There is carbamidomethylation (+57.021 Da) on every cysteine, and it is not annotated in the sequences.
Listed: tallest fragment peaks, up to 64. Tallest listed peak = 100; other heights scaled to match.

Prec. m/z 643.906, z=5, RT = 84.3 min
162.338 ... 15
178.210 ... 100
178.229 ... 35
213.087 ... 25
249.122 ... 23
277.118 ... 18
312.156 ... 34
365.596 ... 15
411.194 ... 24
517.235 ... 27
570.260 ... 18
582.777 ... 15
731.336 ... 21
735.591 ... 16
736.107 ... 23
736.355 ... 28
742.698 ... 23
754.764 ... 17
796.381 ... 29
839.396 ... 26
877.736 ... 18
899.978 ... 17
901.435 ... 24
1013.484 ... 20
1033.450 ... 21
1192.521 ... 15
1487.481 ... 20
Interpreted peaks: 249.122 [a2]; 277.118 [b2]; 312.156 [int PDV]; 411.194 [y6 2+]; 517.235 [y8 2+]; 570.260 [b5-H2O]; 742.698 [y18 3+]; 901.435 [y14 2+]; 1013.484 [y16 2+]
Putative peptide: EFPDVLECTVSHAVEK[+114.0429]INPDEREEMK, probability 0.60; else another sequence or form, probability 0.40
Precursor neutral mass: 3214.494 Da

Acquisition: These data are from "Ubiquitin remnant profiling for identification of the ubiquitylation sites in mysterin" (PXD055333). The specimen is from Homo sapiens. Digest: trypsin. MS instrument: Orbitrap Fusion Lumos | fragmentation: HCD.